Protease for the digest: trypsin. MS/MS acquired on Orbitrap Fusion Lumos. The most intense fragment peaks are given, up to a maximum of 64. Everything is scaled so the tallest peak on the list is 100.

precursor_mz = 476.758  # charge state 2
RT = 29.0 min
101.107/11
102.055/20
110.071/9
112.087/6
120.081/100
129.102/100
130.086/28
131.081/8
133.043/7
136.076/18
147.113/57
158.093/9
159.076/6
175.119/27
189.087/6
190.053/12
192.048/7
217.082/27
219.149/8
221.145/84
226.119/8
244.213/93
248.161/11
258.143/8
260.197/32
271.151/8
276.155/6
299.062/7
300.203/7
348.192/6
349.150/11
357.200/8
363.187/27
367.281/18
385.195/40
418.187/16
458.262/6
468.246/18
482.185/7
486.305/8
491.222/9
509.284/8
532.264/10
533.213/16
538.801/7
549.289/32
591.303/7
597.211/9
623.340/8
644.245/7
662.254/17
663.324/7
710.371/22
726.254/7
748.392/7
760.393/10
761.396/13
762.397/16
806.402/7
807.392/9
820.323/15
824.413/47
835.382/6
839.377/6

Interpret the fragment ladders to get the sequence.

The precursor sits at m/z 476.758 with charge 2+, so the neutral mass is 951.501 Da.

Series: y; read from: C-terminus; start: water plus a proton (19.018):
y1 147.113: +128.095 = K
y2 276.155: +129.042 = E
y3 363.187: +87.032 = S
y5 623.340: +260.153 = a gap, perhaps F + L/I
y6 710.371: +87.031 = S
y7 824.413: +114.042 = N
Remaining mass between the last y ion and MH+: 128.10 = K

Sequence with mass gaps: KNS<gap 260.153>SEK.

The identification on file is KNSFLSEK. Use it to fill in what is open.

260.153 = FL (calculated 260.152)
Total: 951.503 Da calculated, 951.501 Da from the precursor.

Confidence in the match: 99%
Marked peaks:
* 101.11 = a_1
* 102.06 = Imm-E
* 120.08 = Imm-F
* 129.10 = y_1-H2O
* 130.09 = y_1-NH3
* 147.11 = y_1
* 226.12 = b_2-NH3
* 258.14 = y_2-H2O
* 276.16 = y_2
* 348.19 = int. SFL
* 349.15 = int. NSF
* 363.19 = y_3
* 458.26 = y_4-H2O
* 468.25 = parent-NH3++
* 623.34 = y_5
* 710.37 = y_6
* 806.40 = b_7
* 807.39 = y_7-NH3
* 824.41 = y_7